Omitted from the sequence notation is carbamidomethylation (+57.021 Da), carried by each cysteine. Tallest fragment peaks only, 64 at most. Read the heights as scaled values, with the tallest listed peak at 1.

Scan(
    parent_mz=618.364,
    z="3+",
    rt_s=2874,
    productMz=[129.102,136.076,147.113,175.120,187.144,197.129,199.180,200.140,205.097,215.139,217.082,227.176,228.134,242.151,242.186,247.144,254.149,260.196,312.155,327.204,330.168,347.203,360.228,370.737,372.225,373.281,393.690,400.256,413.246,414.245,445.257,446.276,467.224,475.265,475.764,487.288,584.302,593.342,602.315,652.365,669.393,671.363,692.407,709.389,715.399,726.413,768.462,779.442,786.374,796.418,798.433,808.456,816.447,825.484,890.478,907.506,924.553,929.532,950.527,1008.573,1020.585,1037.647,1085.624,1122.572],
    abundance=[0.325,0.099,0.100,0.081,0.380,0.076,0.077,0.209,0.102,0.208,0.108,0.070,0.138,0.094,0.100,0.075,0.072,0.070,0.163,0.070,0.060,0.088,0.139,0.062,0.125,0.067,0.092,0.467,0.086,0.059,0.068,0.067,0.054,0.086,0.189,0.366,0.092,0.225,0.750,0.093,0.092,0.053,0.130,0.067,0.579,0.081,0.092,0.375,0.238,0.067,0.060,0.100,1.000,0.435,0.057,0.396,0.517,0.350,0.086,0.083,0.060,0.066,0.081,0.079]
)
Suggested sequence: LKVVDNVGVITIDSPGVK (0.99)
Monoisotopic mass: 1852.0670 Da
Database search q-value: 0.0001
Protein's organism: Psylliodes chrysocephalus
Fragment assignments: 129.102 -> y1-H2O | 147.113 -> y1 | 187.144 -> int(IT-CO) | 197.129 -> int(IT-H2O) | 215.139 -> int(IT) | 242.186 -> b2 | 254.149 -> int(PGV) | 312.155 -> int(TID-H2O) | 330.168 -> int(TID) | 400.256 -> y4 | 413.246 -> b8(2+) | 487.288 -> y5 | 584.302 -> y6-H2O | 602.315 -> y6 | 652.365 -> b6-NH3 | 669.393 -> b6 | 715.399 -> y7 | 768.462 -> b7 | 798.433 -> y8-H2O | 808.456 -> b8-NH3 | 816.447 -> y8 | 825.484 -> b8 | 924.553 -> b9 | 929.532 -> y9 | 1085.624 -> y11

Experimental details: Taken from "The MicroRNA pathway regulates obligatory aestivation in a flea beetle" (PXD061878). Species of origin: Psylliodes chrysocephalus. Sample details: material: whole body, adult females (pool of 4). The peptides come from proteins digested with trypsin. The peptide ions were fragmented by HCD; the mass spectrometer was Q Exactive.